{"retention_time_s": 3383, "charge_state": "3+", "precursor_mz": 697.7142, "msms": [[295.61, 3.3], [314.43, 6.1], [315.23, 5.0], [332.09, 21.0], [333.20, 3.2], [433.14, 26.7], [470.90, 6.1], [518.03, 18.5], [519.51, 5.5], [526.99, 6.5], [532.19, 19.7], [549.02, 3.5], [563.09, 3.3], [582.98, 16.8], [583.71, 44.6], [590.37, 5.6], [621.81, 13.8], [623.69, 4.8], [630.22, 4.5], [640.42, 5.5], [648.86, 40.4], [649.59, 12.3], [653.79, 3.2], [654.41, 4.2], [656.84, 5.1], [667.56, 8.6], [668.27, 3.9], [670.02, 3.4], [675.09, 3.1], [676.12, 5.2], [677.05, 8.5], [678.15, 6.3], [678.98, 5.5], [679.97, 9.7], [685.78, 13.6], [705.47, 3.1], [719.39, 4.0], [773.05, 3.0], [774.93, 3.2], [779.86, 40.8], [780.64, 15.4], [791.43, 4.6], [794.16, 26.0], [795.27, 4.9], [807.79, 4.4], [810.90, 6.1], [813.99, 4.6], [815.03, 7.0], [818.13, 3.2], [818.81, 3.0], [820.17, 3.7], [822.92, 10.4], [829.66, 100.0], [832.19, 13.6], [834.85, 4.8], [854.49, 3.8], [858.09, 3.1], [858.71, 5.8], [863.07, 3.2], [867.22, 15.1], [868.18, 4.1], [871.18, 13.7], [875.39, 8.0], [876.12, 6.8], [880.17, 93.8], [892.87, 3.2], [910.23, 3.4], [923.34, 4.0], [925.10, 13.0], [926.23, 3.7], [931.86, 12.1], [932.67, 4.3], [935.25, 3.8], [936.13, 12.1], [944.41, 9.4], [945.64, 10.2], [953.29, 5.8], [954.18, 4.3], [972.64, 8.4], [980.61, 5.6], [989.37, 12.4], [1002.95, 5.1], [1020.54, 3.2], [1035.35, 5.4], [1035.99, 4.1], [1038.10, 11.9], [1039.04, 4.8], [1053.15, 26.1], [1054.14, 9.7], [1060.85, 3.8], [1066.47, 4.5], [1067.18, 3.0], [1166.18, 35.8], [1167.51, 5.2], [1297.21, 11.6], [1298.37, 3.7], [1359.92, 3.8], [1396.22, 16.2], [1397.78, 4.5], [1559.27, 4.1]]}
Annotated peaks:
y3 +QGK 332.09
y4 +T 433.14
y5 +V 532.19
y7 +VY 794.16
y8 +M 925.10
y9 +L 1038.10
y15++ 810.90
y18++ +GVN 945.64
y19++ +S 989.37
b5 470.90
b9 867.22
b11 +SV 1053.15
b12 +L 1166.18
b12++ 583.71
b13 +M 1297.21
b13++ 648.86
b16++ +VYV 829.66
b17++ +T 880.17
b18++ +Q 944.41
b19++ +G 972.64
y6-H2O 677.05
b11-H2O 1035.35
b11-H2O++ 518.03
b17-H2O++ 871.18
y7 isotope 795.27
b9 isotope 868.18
y8 isotope 926.23
y9 isotope 1039.04
b11 isotope 1054.14
b13 isotope 1298.37
Shortlist:
1. ISGVNPADISVLMVYVTQGK	99%
Formula: C93H155N23O29S
Monoisotopic mass: 2090.1082 Da
Precursor mass error: +6.0 ppm
Intensity explained: 58%
Cleavages seen: 12 of 19
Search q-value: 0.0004
Neutral mass: 2090.121 Da
Stretches of unproven order: G3-N5, P6-I9, S10-V11, V14-Y15

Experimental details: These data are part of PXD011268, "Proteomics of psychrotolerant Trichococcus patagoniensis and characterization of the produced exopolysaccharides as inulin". The origin of the sample is Trichococcus patagoniensis. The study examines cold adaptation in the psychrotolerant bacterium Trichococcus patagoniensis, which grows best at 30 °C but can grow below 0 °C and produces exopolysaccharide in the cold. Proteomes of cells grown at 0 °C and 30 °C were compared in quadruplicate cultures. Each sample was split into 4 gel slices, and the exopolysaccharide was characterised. Sample conditions: strain: DSM 18806T; material: cells; treatment: growth at 0 °C; extract: French press lysate, in-gel tryptic digest; fraction: gel slice b. Digestion of the proteins employed trypsin. Fragmentation by CID; spectra measured on LTQ Orbitrap. Fragment masses are of low resolution, good to about 0.5 m/z.